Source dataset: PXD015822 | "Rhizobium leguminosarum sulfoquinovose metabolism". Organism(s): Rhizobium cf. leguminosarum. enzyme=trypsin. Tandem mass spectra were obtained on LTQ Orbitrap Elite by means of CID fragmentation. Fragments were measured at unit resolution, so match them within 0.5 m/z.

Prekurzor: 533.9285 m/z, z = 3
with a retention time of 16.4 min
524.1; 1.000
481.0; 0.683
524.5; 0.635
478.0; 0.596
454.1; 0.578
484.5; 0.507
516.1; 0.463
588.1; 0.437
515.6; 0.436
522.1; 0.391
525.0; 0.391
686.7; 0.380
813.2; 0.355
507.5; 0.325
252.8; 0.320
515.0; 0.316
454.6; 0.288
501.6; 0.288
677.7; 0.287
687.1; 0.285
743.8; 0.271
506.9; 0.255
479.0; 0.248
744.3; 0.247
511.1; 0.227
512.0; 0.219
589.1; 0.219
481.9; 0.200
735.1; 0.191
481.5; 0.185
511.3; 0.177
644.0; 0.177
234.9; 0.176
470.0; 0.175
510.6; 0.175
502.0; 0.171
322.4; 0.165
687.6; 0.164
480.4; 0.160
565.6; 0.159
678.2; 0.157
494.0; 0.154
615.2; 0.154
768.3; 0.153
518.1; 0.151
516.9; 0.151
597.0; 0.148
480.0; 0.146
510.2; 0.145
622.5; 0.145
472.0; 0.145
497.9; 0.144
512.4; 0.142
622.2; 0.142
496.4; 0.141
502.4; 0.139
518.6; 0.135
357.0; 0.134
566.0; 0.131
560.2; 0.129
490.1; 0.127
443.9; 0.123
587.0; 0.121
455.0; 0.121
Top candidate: LNEIKDNEGSTHSR [near certain]
PTMs: none
Elemental formula: C64H106N22O26
Precursor error: -0.7 ppm
Cleavages seen: 6 of 13
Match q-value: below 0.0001
Residues whose order the peaks leave open: D6-G9, S10-R14
Peak annotations:
524.1; 1.000 n/a
481.0; 0.683 n/a
524.5; 0.635 n/a
478.0; 0.596 n/a
454.1; 0.578 n/a
484.5; 0.507 n/a
516.1; 0.463 n/a
588.1; 0.437 n/a
515.6; 0.436 n/a
522.1; 0.391 n/a
525.0; 0.391 n/a
686.7; 0.380 y12^2
813.2; 0.355 n/a
507.5; 0.325 b9^2
252.8; 0.320 n/a
515.0; 0.316 n/a
454.6; 0.288 n/a
501.6; 0.288 n/a
677.7; 0.287 n/a
687.1; 0.285 n/a
743.8; 0.271 y13^2
506.9; 0.255 n/a
479.0; 0.248 n/a
744.3; 0.247 n/a
511.1; 0.227 n/a
512.0; 0.219 n/a
589.1; 0.219 n/a
481.9; 0.200 n/a
735.1; 0.191 n/a
481.5; 0.185 n/a
511.3; 0.177 n/a
644.0; 0.177 n/a
234.9; 0.176 n/a
470.0; 0.175 n/a
510.6; 0.175 n/a
502.0; 0.171 y9^2
322.4; 0.165 n/a
687.6; 0.164 n/a
480.4; 0.160 n/a
565.6; 0.159 n/a
678.2; 0.157 n/a
494.0; 0.154 n/a
615.2; 0.154 n/a
768.3; 0.153 n/a
518.1; 0.151 n/a
516.9; 0.151 n/a
597.0; 0.148 n/a
480.0; 0.146 n/a
510.2; 0.145 n/a
622.5; 0.145 y11^2
472.0; 0.145 n/a
497.9; 0.144 n/a
512.4; 0.142 n/a
622.2; 0.142 n/a
496.4; 0.141 n/a
502.4; 0.139 n/a
518.6; 0.135 n/a
357.0; 0.134 n/a
566.0; 0.131 y10^2
560.2; 0.129 n/a
490.1; 0.127 n/a
443.9; 0.123 n/a
587.0; 0.121 n/a
455.0; 0.121 n/a